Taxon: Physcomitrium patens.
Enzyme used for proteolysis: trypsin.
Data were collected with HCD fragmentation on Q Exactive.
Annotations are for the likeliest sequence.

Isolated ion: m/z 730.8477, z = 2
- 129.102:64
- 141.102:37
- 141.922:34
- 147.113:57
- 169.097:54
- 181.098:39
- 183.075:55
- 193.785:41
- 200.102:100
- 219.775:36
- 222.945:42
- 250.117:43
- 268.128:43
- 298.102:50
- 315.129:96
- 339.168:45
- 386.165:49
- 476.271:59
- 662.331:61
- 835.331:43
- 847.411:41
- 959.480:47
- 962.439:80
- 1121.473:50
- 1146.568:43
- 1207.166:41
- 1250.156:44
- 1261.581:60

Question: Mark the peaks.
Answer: 147.113 y1, 476.271 y4, 662.331 y6, 847.411 y8, 962.439 y9, 1146.568 y11, 1261.581 y12, 200.102 b2, 315.129 b3, 386.165 b4, 129.102 y1-H2O, 183.075 b2-NH3, 298.102 b3-NH3

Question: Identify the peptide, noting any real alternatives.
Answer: AQDALDNAGESLEK
Confidence in the match: firm, 99%